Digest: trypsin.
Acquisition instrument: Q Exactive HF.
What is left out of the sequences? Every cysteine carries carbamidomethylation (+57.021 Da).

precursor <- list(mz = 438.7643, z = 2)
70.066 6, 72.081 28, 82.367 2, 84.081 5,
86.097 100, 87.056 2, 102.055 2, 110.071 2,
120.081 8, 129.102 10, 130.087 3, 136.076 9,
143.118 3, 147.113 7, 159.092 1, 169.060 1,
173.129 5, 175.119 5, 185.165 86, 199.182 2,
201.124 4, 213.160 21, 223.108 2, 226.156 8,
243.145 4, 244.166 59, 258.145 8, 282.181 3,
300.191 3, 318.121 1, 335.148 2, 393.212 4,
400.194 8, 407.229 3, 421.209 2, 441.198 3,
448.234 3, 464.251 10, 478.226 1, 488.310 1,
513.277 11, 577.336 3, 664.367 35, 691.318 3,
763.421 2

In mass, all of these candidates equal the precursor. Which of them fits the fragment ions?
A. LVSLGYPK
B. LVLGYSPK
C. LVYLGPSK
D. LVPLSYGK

(A)

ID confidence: 99%
Matched peaks: 86.097 = imm(L/I); 185.165 = a2; 244.166 = y2; 664.367 = y6; 72.081 = imm(V); 213.160 = b2; 129.102 = y1-18; 464.251 = y4; 136.076 = imm(Y); 258.145 = internal SLG; 226.156 = y2-18; 147.113 = y1; 70.066 = imm(P); 84.081 = imm(K-17); 173.129 = internal SL-28; 201.124 = internal SL; 407.229 = y3; 300.191 = b3; 130.087 = y1-17; 577.336 = y5; 282.181 = b3-18; 421.209 = internal SLGY
Further peaks fit a co-eluting peptide: RQDILNELCR (3+), giving 175.119 = y1; 335.148 = y2; 400.194 = b3; 448.234 = y3; 513.277 = b4; 691.318 = y5